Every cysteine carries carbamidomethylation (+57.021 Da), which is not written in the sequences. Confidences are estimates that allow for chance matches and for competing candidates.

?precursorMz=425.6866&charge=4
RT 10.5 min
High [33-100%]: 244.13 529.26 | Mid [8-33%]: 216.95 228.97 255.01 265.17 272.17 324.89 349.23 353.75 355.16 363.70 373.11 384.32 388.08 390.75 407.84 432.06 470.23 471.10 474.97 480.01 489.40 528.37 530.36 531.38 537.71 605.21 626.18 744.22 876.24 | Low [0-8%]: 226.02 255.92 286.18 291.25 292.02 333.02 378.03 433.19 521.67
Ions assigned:
  272.17 y2
  432.06 y3
  529.26 y4
  265.17 y4²⁺
  244.13 b2
  373.11 b3
  744.22 b6
  537.71 b9²⁺
  226.02 b2-H2O
  355.16 b3-H2O
  530.36 y4 M+1
Proposed peptide: DQEEIEDQSPPCPR [0.99]
Chemical formula: C68H106N20O29S; Intensity explained: 47%; Backbone bonds with an ion: 7 of 13; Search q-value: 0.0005; Observed mass: 1698.717 Da; Residues whose order the peaks leave open: D1-Q2, E4-E6, D7-S9, P13-R14

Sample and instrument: Sampled organism(s): Homo sapiens. For digestion, trypsin was used. MS instrument: Orbitrap Fusion Lumos. Fragment tolerance: 0.5 m/z.